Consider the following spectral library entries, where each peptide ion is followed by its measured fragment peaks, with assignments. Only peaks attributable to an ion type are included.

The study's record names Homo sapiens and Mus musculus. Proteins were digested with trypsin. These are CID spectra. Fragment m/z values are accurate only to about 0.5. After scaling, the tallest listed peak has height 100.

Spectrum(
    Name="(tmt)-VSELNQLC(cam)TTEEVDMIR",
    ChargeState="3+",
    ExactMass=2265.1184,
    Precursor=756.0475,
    mass=np.array([288.21, 419.24, 534.16, 587.16, 633.24, 679.34, 750.14, 817.32, 867.02, 891.57, 900.57, 915.48, 924.74, 990.20, 1046.70]),
    rel=np.array([9, 9, 31, 11, 8, 20, 11, 16, 44, 9, 17, 7, 18, 32, 100]),
    assignment=["y2", "y3", "y4", "b8 2+", "y5", "b10-H2O 2+", "prec-H2O 3+", "b12 2+", "b13 2+", "y7", "b6", "b14-H2O 2+", "b14 2+", "b15 2+", "b16 2+"]
)
Estimated confidence: almost certain, 99%

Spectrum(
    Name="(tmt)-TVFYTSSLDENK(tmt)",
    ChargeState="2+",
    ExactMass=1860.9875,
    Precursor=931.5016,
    mass=np.array([331.28, 376.31, 430.31, 490.16, 619.25, 734.33, 740.41, 841.47, 910.57, 922.76, 997.34, 1021.48, 1122.58, 1123.61, 1128.58, 1285.30, 1286.42, 1432.32, 1433.36, 1531.65]),
    rel=np.array([17, 23, 34, 29, 100, 43, 42, 45, 22, 62, 17, 41, 56, 16, 22, 45, 22, 77, 28, 15]),
    assignment=["b1", "y1", "b2", "y2", "y3", "y4", "b4", "b5", "b6-H2O", "prec-H2O 2+", "b7-H2O", "y7", "y8", "y8 M+1", "b8", "y9", "y9 M+1", "y10", "y10 M+1", "y11"]
)
Estimated confidence: almost certain, 99%

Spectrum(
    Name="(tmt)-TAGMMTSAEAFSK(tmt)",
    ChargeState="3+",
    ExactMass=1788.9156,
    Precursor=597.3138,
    mass=np.array([376.14, 377.01, 463.11, 464.25, 481.70, 555.34, 581.74, 590.51, 610.62, 663.40, 664.42, 681.25, 707.95, 721.34, 822.47]),
    rel=np.array([45, 8, 27, 7, 12, 47, 9, 26, 30, 5, 69, 6, 100, 3, 2]),
    assignment=["y1", "y1 M+1", "y2", "y2 M+1", "b8-H2O 2+", "b9 2+", "b10-H2O 2+", "b10 2+ or b4", "y3", "y4-H2O", "b11 2+", "y4", "b12 2+", "b5", "b6"]
)
Estimated confidence: almost certain, 99%

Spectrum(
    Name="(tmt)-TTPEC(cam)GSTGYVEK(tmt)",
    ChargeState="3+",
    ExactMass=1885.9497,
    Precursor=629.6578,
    mass=np.array([302.56, 331.09, 376.21, 384.13, 432.17, 433.25, 463.30, 482.12, 487.30, 505.19, 506.20, 523.08, 551.69, 604.27, 605.38, 642.36, 658.17, 682.84, 691.86, 756.18, 767.54, 818.27, 824.24, 875.29, 962.40, 1120.38, 1121.26]),
    rel=np.array([3, 2, 17, 4, 5, 2, 3, 43, 3, 53, 8, 9, 24, 28, 7, 38, 6, 5, 100, 13, 9, 2, 5, 4, 2, 6, 2]),
    assignment=["y3 2+", "b1", "y1", "y4 2+", "b2", "b2 M+1", "y6 2+", "b7 2+", "y2-H2O", "y2", "y2 M+1", "b8-H2O 2+", "b9-H2O 2+", "y3", "y3 M+1", "b10 2+", "b4", "b11-H2O 2+", "b11 2+", "b12 2+", "y4", "b5", "y5", "b6", "b7", "b9", "b9 M+1"]
)
Estimated confidence: almost certain, 99%

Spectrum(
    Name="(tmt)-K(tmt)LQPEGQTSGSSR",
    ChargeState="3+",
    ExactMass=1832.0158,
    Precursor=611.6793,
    mass=np.array([294.11, 350.47, 414.81, 493.18, 503.21, 527.73, 556.25, 587.29, 605.85, 700.32, 742.88, 779.28, 780.28, 828.43, 829.64, 1005.38, 1006.39]),
    rel=np.array([7, 12, 100, 4, 11, 38, 5, 8, 62, 4, 8, 21, 4, 13, 17, 45, 14]),
    assignment=["b1 2+", "b2 2+", "b3 2+", "y5", "y10 2+", "b5 2+", "b6 2+", "b1", "prec-H2O 3+", "b2", "b10 2+", "y8", "y8 M+1", "b3", "b12 2+", "y10", "y10 M+1"]
)
Estimated confidence: almost certain, 99%